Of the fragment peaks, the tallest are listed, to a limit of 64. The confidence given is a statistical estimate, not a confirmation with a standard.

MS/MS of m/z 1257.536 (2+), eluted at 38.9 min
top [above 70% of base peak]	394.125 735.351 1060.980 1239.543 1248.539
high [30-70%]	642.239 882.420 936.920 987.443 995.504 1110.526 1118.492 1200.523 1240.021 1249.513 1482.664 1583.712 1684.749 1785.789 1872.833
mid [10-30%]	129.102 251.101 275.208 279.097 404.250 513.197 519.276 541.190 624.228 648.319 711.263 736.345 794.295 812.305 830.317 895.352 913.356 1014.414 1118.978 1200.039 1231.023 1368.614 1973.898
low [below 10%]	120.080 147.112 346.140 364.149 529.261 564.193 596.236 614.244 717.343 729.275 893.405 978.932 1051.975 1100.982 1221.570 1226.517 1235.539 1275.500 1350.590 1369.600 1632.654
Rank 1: DYDFTSTTTNEEDLFSEDEKK, 99%
Mods: none | Elemental formula: C107H156N24O46 | Monoisotopic mass: 2513.0606 Da | Intensity explained: 76% | Bonds covered: 19 of 20 | Precursor neutral mass: 2513.057 Da | Residues whose order the peaks leave open: D1-Y2
Annotation:
* 1248.539 = precursor-H2O²⁺
* 735.351 = y6
* 394.125 = b3
* 1060.980 = y18²⁺
* 882.420 = y7
* 1684.749 = y14
* 995.504 = y8
* 1583.712 = y13
* 987.443 = y17²⁺
* 1118.492 = y19²⁺
* 642.239 = b5
* 936.920 = y16²⁺
* 1482.664 = y12
* 1110.526 = y9
* 1872.833 = y16
* 1785.789 = y15
* 519.276 = y4
* 541.190 = b4
* 404.250 = y3
* 1368.614 = y11
* 812.305 = b7-H2O
* 275.208 = y2
* 279.097 = b2
* 913.356 = b8-H2O
* 1014.414 = b9-H2O
* 624.228 = b5-H2O
* 648.319 = y5
* 1973.898 = y17
* 711.263 = b6-H2O
* 830.317 = b7
* 251.101 = a2
* 129.102 = y1-H2O
* 513.197 = a4
* 1275.500 = b11
* 1632.654 = b14
* 147.112 = y1
* 893.405 = y15²⁺
* 729.275 = b6
* 978.932 = y17-NH3²⁺
* 1221.570 = y10-H2O
* 364.149 = DFT internal
* 346.140 = DFT-H2O internal
* 120.080 = immonium F
* 1051.975 = y18-H2O²⁺
* 717.343 = y6-H2O
* 614.244 = a5

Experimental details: Conditions of this sample: run type: standard. Which fragmentation method? HCD. The peptides are synthetic standards.